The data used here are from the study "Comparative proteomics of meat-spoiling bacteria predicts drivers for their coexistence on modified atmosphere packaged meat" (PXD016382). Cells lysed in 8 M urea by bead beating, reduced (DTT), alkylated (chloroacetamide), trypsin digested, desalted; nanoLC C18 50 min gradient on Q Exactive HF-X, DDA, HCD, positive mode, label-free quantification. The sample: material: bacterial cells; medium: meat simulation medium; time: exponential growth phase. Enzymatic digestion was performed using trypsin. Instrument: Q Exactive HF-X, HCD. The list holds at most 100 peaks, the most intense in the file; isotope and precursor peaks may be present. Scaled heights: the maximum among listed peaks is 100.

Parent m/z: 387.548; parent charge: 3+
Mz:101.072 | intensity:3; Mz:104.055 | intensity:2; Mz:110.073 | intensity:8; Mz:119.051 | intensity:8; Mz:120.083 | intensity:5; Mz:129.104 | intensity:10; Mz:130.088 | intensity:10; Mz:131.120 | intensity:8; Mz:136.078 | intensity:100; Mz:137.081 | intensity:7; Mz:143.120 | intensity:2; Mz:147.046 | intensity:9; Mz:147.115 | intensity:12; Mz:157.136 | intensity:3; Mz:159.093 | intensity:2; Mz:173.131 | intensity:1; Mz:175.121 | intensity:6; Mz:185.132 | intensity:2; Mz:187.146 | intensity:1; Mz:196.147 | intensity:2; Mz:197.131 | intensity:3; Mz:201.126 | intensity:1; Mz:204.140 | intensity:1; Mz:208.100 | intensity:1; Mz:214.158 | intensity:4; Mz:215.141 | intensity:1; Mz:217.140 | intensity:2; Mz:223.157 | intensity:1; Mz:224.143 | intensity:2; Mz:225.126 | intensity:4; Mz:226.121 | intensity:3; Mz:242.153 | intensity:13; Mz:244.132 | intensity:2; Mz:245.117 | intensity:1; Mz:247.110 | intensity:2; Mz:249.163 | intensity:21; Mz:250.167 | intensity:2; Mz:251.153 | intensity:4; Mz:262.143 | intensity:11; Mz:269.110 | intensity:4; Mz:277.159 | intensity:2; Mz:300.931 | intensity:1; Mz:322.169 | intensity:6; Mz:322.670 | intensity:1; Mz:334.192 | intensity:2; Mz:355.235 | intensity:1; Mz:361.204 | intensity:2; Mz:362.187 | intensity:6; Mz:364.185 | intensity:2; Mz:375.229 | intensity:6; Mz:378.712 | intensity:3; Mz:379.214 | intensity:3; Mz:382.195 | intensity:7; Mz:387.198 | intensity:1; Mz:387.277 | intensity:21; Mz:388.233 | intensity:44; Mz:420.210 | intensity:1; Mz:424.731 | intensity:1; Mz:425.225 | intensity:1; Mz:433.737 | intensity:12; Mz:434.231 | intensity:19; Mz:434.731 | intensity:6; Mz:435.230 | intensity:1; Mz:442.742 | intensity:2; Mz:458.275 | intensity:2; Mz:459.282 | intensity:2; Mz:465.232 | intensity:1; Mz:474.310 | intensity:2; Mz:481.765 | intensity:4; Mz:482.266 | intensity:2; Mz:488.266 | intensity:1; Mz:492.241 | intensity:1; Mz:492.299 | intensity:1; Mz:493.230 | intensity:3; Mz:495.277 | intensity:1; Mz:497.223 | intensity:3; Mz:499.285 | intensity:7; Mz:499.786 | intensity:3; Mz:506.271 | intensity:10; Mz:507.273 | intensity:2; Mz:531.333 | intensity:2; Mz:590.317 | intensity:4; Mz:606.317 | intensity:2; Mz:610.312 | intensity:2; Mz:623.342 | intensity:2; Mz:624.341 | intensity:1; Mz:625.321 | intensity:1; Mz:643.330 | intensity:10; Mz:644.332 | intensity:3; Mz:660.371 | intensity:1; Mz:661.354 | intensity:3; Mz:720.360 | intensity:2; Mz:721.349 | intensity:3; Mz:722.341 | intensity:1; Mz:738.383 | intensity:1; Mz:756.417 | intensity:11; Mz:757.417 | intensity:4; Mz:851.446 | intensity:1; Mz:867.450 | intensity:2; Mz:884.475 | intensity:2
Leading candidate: YLQLHMIDK (99%)
Modified residues: none
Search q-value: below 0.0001
Protein match: Glycine--tRNA ligase beta subunit (glyS, A0ABM9UZX7)
Order not shown by the fragments: none
Assigned peaks: 101.07 Imm-Q; 104.06 Imm-M; 110.07 Imm-H; 129.10 y1-H2O; 130.09 y1-NH3; 136.08 Imm-Y; 137.08 Imm-Y 13C; 147.12 y1; 214.16 int. LQ-CO; 223.16 int. LH-CO; 242.15 int. LQ; 244.13 y2-H2O; 245.12 y2-NH3; 249.16 a2; 250.17 a2 13C; 251.15 int. LH; 262.14 y2; 269.11 int. HM; 277.16 b2; 322.17 y5²⁺; 322.67 y5²⁺ 13C; 355.24 int. LQL; 375.23 y3; 378.71 y6²⁺; 379.21 int. QLH; 382.20 int. LHM; 433.74 y7-H2O²⁺; 434.23 y7-NH3²⁺; 434.73 y7-NH3²⁺ 13C; 435.23 y7-NH3²⁺ 13C2; 442.74 y7²⁺; 492.30 int. LQLH; 495.28 int. LHMI; 497.22 int. HMID; 499.29 y8²⁺; 499.79 y8²⁺ 13C; 506.27 y4; 507.27 y4 13C; 625.32 y5-H2O; 643.33 y5; 644.33 y5 13C; 756.42 y6; 757.42 y6 13C; 867.45 y7-NH3; 884.48 y7